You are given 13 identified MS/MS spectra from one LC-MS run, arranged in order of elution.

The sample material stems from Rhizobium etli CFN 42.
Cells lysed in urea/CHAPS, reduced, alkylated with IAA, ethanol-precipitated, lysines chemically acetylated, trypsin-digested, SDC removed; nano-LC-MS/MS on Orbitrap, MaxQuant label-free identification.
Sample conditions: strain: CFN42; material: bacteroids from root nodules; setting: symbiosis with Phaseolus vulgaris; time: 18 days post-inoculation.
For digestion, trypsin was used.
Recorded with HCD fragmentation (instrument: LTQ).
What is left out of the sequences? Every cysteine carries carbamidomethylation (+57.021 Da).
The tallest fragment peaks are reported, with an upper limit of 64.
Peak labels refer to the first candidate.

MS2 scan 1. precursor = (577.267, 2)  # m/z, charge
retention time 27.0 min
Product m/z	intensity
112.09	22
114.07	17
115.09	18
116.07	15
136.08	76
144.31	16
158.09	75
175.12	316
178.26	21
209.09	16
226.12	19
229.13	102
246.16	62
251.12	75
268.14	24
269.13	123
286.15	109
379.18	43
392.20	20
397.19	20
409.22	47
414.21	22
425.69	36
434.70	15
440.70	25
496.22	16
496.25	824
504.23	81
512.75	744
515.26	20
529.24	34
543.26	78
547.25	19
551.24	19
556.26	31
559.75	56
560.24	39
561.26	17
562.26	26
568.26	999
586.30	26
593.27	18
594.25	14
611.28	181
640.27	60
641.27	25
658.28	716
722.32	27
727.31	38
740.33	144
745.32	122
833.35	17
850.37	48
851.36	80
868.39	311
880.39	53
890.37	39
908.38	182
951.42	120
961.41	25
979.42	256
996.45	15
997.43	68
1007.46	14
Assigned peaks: {"y1 +R": 175.12, "y2 +A": 246.16, "y3 +Y": 409.22, "y4 +S": 496.25, "y5 +D": 611.28, "y6 +E": 740.33, "y7 +Q": 868.39, "y7^2": 434.70, "y8^2 +R": 512.75, "b2 +ER": 286.15, "b3 +Q": 414.21, "b4 +E": 543.26, "b5 +D": 658.28, "b6 +S": 745.32, "b7 +Y": 908.38, "b8 +A": 979.42, "y1-NH3": 158.09, "y2-NH3": 229.13, "y3-NH3": 392.20, "y5-H2O": 593.27, "y5-NH3": 594.25, "y6-H2O": 722.32, "y7-H2O": 850.37, "y7-NH3": 851.36, "y7-H2O^2": 425.69, "y8-NH3": 1007.46, "y8-NH3^2": 504.23, "b2-H2O": 268.14, "b2-NH3": 269.13, "b3-NH3": 397.19, "b5-H2O": 640.27, "b6-H2O": 727.31, "b7-H2O": 890.37, "b8-H2O": 961.41, "a4": 515.26, "a7": 880.39, "a8": 951.42, "p-H2O^2": 568.26, "internal RQED": 529.24, "imm R-NH3": 112.09, "imm Y": 136.08}
Sequence: ERQEDSYAR [0.99]
Bonds covered: 8 of 8; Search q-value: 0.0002; Residues the ladder does not order: none

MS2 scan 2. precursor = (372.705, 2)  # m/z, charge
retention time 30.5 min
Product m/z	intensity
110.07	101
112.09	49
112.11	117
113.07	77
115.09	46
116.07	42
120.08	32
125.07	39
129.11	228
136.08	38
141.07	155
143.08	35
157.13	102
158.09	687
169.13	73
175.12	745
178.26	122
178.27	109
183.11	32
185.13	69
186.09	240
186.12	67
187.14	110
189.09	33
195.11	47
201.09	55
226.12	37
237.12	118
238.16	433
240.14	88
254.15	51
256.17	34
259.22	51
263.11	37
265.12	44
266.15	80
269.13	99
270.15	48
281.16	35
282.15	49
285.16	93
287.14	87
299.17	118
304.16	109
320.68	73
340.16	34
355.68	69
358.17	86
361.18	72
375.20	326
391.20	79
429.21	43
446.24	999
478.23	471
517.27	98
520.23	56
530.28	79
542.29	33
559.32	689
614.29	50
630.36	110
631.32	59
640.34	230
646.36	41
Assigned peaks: {"y1 +R": 175.12, "y2 +E": 304.16, "y3 +A": 375.20, "y4 +A": 446.24, "y5 +L": 559.32, "y6 +A": 630.36, "b2 +NA": 186.09, "b3 +L": 299.17, "y2-NH3": 287.14, "y3-NH3": 358.17, "y4-NH3": 429.21, "y5-NH3": 542.29, "b3-H2O": 281.16, "b3-NH3": 282.15, "a2": 158.09, "internal AA-CO": 115.09, "internal AA": 143.08, "internal AL-CO": 157.13, "internal AL": 185.13, "internal AE": 201.09, "internal ALA": 256.17, "imm R-NH3": 112.09}
Sequence: NALAAER [0.99]
Bonds covered: 6 of 6; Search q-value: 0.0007; Residues the ladder does not order: none

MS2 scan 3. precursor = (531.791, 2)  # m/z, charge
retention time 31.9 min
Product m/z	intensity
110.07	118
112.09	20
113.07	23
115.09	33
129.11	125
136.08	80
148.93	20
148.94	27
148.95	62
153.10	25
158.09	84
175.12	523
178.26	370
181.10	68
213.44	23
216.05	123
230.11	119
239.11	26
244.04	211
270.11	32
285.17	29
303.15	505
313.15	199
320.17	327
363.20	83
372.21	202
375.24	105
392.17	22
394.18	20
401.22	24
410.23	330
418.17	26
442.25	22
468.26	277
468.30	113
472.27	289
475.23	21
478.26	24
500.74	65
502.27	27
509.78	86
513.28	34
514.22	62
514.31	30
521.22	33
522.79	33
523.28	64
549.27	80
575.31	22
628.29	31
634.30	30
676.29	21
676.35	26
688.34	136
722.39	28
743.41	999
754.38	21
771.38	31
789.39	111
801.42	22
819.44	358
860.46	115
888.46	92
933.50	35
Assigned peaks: {"y1 +R": 175.12, "y3 +TV": 375.24, "y5 +AE": 575.31, "y7 +PA": 743.41, "y7^2": 372.21, "b2 +YR": 320.17, "b6": 688.34, "b7 +T": 789.39, "b8 +V": 888.46, "y1-NH3": 158.09, "y7-H2O^2": 363.20, "b2-NH3": 303.15, "b7-H2O": 771.38, "a8": 860.46, "p-H2O^2": 522.79, "imm R-NH3": 112.09, "imm Y": 136.08}
Sequence: YRPAAETVR [0.95]
Bonds covered: 5 of 8; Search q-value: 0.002; Residues the ladder does not order: Y1-R2, P3-A4, A5-E6

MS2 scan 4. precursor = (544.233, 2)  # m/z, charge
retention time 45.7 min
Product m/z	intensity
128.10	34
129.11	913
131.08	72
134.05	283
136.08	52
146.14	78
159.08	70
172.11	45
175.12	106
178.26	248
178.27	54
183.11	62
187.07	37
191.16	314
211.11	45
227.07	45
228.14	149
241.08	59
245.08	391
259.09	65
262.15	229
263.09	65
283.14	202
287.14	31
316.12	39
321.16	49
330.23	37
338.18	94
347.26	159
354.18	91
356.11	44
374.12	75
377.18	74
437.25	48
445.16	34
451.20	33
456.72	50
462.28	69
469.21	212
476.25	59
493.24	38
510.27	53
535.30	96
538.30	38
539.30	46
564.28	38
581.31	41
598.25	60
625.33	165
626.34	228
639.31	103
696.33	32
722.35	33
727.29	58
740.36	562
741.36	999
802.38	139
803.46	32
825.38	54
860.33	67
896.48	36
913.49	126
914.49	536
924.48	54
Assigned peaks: {"y1 +D": 134.05, "y2 +E": 263.09, "y8": 860.33, "b2 +LN": 228.14, "b5 +PGQ": 510.27, "b6 +A": 581.31, "b7 +D": 696.33, "b8 +E": 825.38, "y2-H2O": 245.08, "y3-H2O": 374.12, "b2-NH3": 211.11, "b5-NH3": 493.24, "b6-NH3": 564.28}
Sequence: LNPGQADEED [0.99]
Bonds covered: 6 of 9; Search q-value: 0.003; Residues the ladder does not order: L1-N2, P3-Q5

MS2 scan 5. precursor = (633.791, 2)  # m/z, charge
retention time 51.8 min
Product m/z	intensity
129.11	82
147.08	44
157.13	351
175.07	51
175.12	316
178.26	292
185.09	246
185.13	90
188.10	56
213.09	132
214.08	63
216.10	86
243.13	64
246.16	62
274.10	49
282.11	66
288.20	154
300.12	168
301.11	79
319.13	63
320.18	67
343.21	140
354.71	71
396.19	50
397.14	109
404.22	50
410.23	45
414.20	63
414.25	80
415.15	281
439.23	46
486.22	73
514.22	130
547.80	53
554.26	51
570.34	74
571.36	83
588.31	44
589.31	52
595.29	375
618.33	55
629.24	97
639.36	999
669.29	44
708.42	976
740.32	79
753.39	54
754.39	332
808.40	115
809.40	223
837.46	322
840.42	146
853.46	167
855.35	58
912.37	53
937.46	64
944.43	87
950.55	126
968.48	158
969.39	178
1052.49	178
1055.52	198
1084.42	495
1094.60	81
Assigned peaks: {"y1 +R": 175.12, "y2 +L": 288.20, "y5 +DNA": 588.31, "y7 +GY": 808.40, "b2 +NT": 216.10, "y7-NH3^2": 396.19, "a2": 188.10}
Sequence: NTDQGYDNALR [0.90]
Bonds covered: 5 of 10; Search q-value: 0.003; Residues the ladder does not order: N1-T2, D3-Q4, G5-Y6, D7-A9
Probable co-eluting peptide: AIDGGDADDYTR, 2+, precursor 634.78. Ions: b2 185.13, b5 414.20, y3 439.23, y4 554.26, y5 669.29, y6 740.32, y7 855.35, y8 912.37, y9 969.39, y10 1084.42

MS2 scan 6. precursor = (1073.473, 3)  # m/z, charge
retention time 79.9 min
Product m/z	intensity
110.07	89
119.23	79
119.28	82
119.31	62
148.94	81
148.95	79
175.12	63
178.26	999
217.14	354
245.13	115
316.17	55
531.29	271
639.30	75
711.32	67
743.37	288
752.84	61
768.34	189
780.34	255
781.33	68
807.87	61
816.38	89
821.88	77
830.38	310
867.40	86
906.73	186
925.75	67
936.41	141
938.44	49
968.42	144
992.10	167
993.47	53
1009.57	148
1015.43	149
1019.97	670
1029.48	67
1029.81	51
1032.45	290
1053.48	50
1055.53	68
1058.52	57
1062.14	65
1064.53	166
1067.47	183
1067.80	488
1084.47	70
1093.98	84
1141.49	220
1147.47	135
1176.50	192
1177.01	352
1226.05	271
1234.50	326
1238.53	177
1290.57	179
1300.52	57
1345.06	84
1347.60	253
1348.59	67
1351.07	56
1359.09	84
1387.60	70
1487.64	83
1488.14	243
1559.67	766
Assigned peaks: {"y1 +R": 175.12, "y4 +EVQ": 531.29, "y6 +PD": 743.37, "y8 +CE": 1032.45, "y9 +D": 1147.47, "y10 +S": 1234.50, "y11 +L": 1347.60, "y13 +PD": 1559.67, "y13^2": 780.34, "y17^2": 1015.43, "y20^2 +ANH": 1176.50, "y21^2 +V": 1226.05, "y23^2 +HE": 1359.09, "y24^2 +G": 1387.60, "y25^3 +E": 968.42, "y26^2 +A": 1487.64, "y26^3": 992.10, "b2 +MI": 245.13, "b3 +A": 316.17, "b6 +EGH": 639.30, "b7 +E": 768.34, "b8 +V": 867.40, "b9 +A": 938.44, "b13^2": 711.32, "b15^2 +TH": 830.38, "b17^2 +PD": 936.41, "b20^2 +LSD": 1093.98, "b22^2 +CE": 1238.53, "b14-H2O^2": 752.84, "a2": 217.14, "p-H2O^3": 1067.47, "p-NH3^3": 1067.80, "imm H": 110.07, "y20^2 iso1": 1177.01, "y26^2 iso1": 1488.14}
Sequence: MIAEGHEVANHTMTHPDLSDCEPDEVQR [0.99]
Bonds covered: 18 of 27; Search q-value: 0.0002; Residues the ladder does not order: M1-I2, N10-H11, T12-M13, T14-H15, P16-D17, C21-E22, P23-D24, E25-Q27

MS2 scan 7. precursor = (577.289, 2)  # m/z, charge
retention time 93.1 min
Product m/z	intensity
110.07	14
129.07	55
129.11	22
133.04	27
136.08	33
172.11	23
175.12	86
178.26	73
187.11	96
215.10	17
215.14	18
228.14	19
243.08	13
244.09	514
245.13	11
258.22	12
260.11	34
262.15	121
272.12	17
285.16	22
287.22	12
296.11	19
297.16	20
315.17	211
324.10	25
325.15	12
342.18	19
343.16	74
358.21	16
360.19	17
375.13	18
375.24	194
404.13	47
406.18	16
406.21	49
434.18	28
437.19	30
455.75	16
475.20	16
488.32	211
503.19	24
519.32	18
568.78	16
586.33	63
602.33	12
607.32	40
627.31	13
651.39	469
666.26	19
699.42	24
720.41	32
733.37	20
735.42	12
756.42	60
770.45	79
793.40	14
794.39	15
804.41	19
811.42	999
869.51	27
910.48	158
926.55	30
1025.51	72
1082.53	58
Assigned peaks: {"y1 +R": 175.12, "y2 +S": 262.15, "y3 +L": 375.24, "y4 +I": 488.32, "y5 +Y": 651.39, "y6 +C": 811.42, "y6^2": 406.21, "y7 +V": 910.48, "y7^2": 455.75, "y8 +D": 1025.51, "y9 +G": 1082.53, "b2 +AG": 129.07, "b3 +D": 244.09, "b4 +V": 343.16, "b5 +C": 503.19, "b6 +Y": 666.26, "y2-NH3": 245.13, "y3-NH3": 358.21, "y6-H2O": 793.40, "y6-NH3": 794.39, "b4-H2O": 325.15, "a4": 315.17, "a5": 475.20, "internal DV-CO": 187.11, "internal DV": 215.10, "internal VC": 260.11, "internal GDV": 272.12, "internal CY-CO": 296.11, "internal CY": 324.10, "internal DVC": 375.13, "internal CYI": 437.19, "imm C(cam)": 133.04, "imm Y": 136.08}
Sequence: AGDVCYILSR [0.99]
Bonds covered: 9 of 9; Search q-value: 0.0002; Residues the ladder does not order: none

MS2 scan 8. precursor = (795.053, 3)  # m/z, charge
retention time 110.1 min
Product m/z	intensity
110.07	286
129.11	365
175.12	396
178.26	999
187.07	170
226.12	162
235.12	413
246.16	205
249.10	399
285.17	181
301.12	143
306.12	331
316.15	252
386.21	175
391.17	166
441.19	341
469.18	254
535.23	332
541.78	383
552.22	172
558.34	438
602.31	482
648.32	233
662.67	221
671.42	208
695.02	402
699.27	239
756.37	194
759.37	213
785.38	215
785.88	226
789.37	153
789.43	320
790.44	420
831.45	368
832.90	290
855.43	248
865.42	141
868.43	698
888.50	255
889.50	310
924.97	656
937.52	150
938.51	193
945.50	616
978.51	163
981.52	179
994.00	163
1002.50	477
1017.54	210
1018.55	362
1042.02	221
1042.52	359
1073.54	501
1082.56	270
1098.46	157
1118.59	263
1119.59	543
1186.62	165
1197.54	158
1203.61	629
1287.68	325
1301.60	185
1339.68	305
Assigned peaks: {"y1 +R": 175.12, "y2 +A": 246.16, "y6": 558.34, "y7 +I": 671.42, "y8 +C": 831.45, "y9 +N": 945.50, "y10 +H": 1082.56, "y10^2": 541.78, "y14^2": 759.37, "y15^2 +F": 832.90, "y16^2 +A": 868.43, "y17^2 +L": 924.97, "y19^2 +PH": 1042.02, "y19^3": 695.02, "b2 +DA": 187.07, "b3 +N": 301.12, "b5 +PH": 535.23, "b6 +L": 648.32, "b12": 1301.60, "imm H": 110.07, "y19^2 iso1": 1042.52}
Sequence: DANPHLAFSYGQHNCIGAALAR [0.99]
Bonds covered: 13 of 21; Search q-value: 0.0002; Residues the ladder does not order: D1-A2, P4-H5, S9-Q12, G17-L20

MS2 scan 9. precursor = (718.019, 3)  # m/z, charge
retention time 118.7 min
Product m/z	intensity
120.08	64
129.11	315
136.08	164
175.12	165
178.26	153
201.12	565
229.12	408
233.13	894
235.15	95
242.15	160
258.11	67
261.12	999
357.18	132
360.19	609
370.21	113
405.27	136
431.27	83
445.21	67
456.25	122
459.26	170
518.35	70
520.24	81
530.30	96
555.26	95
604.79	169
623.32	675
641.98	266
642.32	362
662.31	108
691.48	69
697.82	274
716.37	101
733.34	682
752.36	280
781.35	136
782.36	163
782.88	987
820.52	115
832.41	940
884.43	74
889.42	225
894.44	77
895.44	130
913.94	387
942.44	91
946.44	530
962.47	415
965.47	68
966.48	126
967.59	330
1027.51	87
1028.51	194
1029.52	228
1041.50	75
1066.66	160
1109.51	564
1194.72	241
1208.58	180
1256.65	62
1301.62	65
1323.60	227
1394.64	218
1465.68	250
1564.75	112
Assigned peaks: {"y1 +R": 175.12, "y5": 623.32, "y6 +E": 752.36, "y7 +H": 889.42, "y7^2": 445.21, "y8 +G": 946.44, "y9 +Y": 1109.51, "y9^2": 555.26, "y10 +V": 1208.58, "y10^2": 604.79, "y11 +D": 1323.60, "y11^2": 662.31, "y12 +A": 1394.64, "y12^2": 697.82, "y13 +A": 1465.68, "y13^2": 733.34, "y14 +V": 1564.75, "y14^2": 782.88, "y15^2 +V": 832.41, "y16^2 +Y": 913.94, "y17^2 +P": 962.47, "y17^3": 641.98, "b2 +VE": 229.12, "a2": 201.12, "internal PY-CO": 233.13, "internal VAA": 242.15, "internal AAD": 258.11, "internal PY": 261.12, "internal VAAD": 357.18, "internal PYV": 360.19, "internal PYVV": 459.26, "internal PYVVA": 530.30, "imm Y": 136.08, "y17^3 iso1": 642.32}
Sequence: VEPYVVAADVYGHEPYTSR [0.99]
Bonds covered: 14 of 18; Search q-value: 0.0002; Residues the ladder does not order: V1-E2, P15-S18

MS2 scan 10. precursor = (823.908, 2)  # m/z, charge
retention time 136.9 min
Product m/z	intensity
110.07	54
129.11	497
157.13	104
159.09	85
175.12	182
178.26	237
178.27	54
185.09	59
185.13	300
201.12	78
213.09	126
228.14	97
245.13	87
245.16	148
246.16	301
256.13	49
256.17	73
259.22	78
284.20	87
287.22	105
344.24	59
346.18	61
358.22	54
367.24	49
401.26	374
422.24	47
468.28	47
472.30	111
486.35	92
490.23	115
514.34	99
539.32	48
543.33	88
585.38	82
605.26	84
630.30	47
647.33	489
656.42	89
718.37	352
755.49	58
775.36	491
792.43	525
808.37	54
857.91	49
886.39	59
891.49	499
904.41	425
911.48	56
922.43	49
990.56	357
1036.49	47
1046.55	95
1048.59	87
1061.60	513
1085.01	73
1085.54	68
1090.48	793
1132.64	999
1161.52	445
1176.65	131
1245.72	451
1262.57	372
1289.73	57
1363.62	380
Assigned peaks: {"y1 +R": 175.12, "y2 +A": 246.16, "y4 +ED": 490.23, "y5 +D": 605.26, "y7 +GL": 775.36, "y8 +E": 904.41, "y9 +W": 1090.48, "y10 +A": 1161.52, "y11 +T": 1262.57, "y12 +T": 1363.62, "b2 +LA": 185.13, "b3 +V": 284.20, "y8-H2O": 886.39, "b4-H2O": 367.24, "b5-H2O": 468.28, "b6-H2O": 539.32, "a2": 157.13, "imm W": 159.09}
Sequence: LAVTTAWEGLDEDAR [0.99]
Bonds covered: 11 of 14; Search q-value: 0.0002; Residues the ladder does not order: L1-A2, G9-L10, E12-D13

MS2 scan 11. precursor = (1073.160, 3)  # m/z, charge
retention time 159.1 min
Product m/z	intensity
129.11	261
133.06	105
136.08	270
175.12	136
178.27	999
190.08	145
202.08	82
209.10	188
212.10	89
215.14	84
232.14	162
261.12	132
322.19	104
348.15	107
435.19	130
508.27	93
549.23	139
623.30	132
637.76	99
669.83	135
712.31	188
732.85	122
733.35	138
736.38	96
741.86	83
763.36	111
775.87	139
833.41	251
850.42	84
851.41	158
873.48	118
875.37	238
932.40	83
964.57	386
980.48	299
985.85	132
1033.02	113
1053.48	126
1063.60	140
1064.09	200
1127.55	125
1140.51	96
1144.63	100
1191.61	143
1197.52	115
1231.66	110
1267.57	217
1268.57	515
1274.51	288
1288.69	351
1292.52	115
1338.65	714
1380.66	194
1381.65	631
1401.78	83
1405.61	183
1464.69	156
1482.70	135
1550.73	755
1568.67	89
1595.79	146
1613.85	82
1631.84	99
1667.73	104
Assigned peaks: {"y1 +R": 175.12, "y2 +G": 232.14, "y9": 833.41, "y10 +F": 980.48, "y11 +F": 1127.55, "y13 +PN": 1338.65, "y13^2": 669.83, "y15 +PD": 1550.73, "y15^2": 775.87, "b2 +HA": 209.10, "b6": 712.31, "b7 +Y": 875.37, "b8 +G": 932.40, "b12": 1292.52, "b13 +L": 1405.61, "b14 +Y": 1568.67, "b15 +V": 1667.73, "b12-H2O": 1274.51, "b12-H2O^2": 637.76, "imm Y": 136.08}
Sequence: HANM[Oxidation]ELYGTDGSLYVPDPNFFGGTVEASGR [0.90]
Bonds covered: 14 of 29; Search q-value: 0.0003; Residues the ladder does not order: H1-A2, N3-L6, T9-S12, P16-D17, P18-N19, G22-S28

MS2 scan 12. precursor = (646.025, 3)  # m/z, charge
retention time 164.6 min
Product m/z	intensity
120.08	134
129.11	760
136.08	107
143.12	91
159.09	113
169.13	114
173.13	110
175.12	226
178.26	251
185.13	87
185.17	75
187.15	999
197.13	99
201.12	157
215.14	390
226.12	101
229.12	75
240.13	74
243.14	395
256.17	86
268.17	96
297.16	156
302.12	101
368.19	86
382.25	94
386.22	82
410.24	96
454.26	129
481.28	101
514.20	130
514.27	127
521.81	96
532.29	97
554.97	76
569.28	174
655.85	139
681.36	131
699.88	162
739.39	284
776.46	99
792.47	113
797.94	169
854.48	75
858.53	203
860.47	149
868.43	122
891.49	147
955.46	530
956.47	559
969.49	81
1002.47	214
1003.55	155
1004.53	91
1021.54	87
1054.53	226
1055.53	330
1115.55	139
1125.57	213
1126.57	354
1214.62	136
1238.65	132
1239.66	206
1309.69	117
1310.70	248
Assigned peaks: {"y1 +R": 175.12, "y8": 1002.47, "y9 +L": 1115.55, "y10 +V": 1214.62, "y12^2 +AI": 699.88, "y14^2 +PV": 797.94, "y14^3": 532.29, "b2 +IE": 243.14, "y11-H2O": 1309.69, "a2": 215.14, "internal PVA": 268.17, "imm F": 120.08}
Sequence: IEVPVAIVLGEHDEFIR [0.90]
Bonds covered: 7 of 16; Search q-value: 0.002; Residues the ladder does not order: I1-E2, P4-V5, A6-I7, G10-I16
Probable co-eluting peptide: TLGPAAIALAVSEGLDAHAR, 3+, precursor 645.03. Ions: y4 454.26, y5 569.28, y7 739.39, y8 868.43, y9 955.46, y10 1054.53, y11 1125.57, y12 1238.65

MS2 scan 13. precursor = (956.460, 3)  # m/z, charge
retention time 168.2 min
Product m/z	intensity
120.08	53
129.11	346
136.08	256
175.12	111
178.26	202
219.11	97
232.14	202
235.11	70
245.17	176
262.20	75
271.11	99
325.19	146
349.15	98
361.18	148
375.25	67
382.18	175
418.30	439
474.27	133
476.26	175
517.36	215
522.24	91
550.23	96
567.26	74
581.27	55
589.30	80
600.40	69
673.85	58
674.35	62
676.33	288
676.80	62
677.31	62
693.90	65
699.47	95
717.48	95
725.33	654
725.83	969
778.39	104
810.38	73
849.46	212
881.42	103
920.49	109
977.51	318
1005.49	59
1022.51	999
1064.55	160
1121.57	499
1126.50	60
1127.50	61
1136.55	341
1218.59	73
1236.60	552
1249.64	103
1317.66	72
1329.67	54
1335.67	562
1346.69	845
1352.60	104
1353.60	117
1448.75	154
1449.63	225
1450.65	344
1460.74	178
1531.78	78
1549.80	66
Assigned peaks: {"y1 +R": 175.12, "y3 +GE": 361.18, "y5 +GY": 581.27, "y7 +TQ": 810.38, "y8 +A": 881.42, "y10 +NM": 1126.50, "y12 +PE": 1352.60, "y12^2": 676.80, "y13^2 +P": 725.33, "imm Y": 136.08, "y13^2 iso1": 725.83, "y10 iso1": 1127.50, "y12 iso1": 1353.60}
Sequence: AESVANVLSDVYGIPPENMATQGYGER [0.90]
Bonds covered: 8 of 26; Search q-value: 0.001; Residues the ladder does not order: A1-I14, P16-E17, N18-M19, T21-Q22, G23-Y24, G25-E26